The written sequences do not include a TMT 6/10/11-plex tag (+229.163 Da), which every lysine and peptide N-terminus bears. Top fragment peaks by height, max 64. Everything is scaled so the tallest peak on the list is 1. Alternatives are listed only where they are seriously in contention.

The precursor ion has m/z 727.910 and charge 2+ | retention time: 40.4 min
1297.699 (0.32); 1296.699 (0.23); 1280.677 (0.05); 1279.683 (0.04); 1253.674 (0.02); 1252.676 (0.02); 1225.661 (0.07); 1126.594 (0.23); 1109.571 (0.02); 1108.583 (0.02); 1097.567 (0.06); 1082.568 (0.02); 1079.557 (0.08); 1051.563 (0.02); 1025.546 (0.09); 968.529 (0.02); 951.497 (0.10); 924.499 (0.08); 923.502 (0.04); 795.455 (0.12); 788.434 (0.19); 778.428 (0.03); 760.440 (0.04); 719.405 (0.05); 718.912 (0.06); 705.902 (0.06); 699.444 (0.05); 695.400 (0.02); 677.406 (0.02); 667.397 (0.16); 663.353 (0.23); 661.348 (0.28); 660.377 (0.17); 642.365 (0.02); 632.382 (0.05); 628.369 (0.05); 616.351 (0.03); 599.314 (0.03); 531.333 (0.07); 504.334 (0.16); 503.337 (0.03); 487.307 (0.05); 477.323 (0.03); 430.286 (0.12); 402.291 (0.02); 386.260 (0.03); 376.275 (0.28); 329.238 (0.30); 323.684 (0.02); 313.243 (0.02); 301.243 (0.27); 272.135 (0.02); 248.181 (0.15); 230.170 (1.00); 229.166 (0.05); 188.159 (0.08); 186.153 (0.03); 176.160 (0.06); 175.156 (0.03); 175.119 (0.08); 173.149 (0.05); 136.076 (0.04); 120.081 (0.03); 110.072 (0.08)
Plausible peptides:
1. VTTEQYQK: confident
Modifications: only the fixed ones; Molecular formula: C59[13C]8H109N13[15N]2O20; Theoretical neutral mass: 1453.8182 Da; Share of listed intensity explained: 62%; Bond coverage: 7 of 7; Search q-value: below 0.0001; Precursor neutral mass: 1453.805 Da
Ions assigned: 136.076 immonium Y, 230.170 whole tag, 301.243 a(1), 329.238 b(1), 376.275 y(1), 402.291 a(2), 430.286 b(2), 487.307 y(2)-NH3, 503.337 a(3), 504.334 y(2), 531.333 b(3), 632.382 a(4), 642.365 b(4)-H2O, 660.377 b(4), 667.397 y(3), 718.912 precursor-H2O 2+, 719.405 precursor-NH3 2+, 760.440 a(5), 778.428 y(4)-NH3, 788.434 b(5), 795.455 y(4), 923.502 a(6), 924.499 y(5), 951.497 b(6), 1025.546 y(6), 1051.563 a(7), 1079.557 b(7), 1108.583 y(7)-H2O, 1109.571 y(7)-NH3, 1126.594 y(7)

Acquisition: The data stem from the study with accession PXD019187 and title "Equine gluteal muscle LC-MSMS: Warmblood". Taxon: Equus caballus. Digestion of the proteins employed trypsin. Data were collected on Q Exactive HF.